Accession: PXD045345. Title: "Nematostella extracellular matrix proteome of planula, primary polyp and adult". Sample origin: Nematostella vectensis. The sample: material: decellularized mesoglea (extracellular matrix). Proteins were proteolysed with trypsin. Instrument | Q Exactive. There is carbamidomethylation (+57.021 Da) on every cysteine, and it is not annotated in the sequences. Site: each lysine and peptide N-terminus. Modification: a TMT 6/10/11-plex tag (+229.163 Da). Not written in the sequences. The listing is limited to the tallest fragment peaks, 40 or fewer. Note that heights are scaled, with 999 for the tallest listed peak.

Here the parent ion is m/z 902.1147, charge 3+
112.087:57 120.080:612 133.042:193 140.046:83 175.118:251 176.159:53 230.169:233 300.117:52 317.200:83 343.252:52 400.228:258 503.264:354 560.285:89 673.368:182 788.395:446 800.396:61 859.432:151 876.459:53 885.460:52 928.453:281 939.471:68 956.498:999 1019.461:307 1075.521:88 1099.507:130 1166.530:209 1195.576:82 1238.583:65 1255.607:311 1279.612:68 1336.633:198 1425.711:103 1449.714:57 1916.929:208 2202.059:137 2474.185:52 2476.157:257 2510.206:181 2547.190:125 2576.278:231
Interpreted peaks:
175.118  y1
400.228  y4
885.460  y9
956.498  y10
1255.607  y13
1425.711  y15
1916.929  y19
2202.059  y22
317.200  b1
503.264  b3
560.285  b4
673.368  b5
788.395  b6
859.432  b7
1019.461  b8
1166.530  b9
1279.612  b10
1336.633  b11
1449.714  b12
939.471  y10-NH3
1238.583  y13-NH3
300.117  int. PSD
112.087  imm. R-NH3
120.080  imm. F
133.042  imm. C(cam)
230.169  cleaved tag
Best candidate: SADGLDACFIGIPSDAGASNRPGAR - 99%
Modifications: only the fixed ones
Monoisotopic mass: 2703.3238 Da
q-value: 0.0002
From protein: Agmatinase (NEMVEDRAFT_v1g105113, A7S529)
Precursor neutral mass: 2703.322 Da
Order not shown by the fragments: A2-D3, P13-D15, G17-R21, P22-A24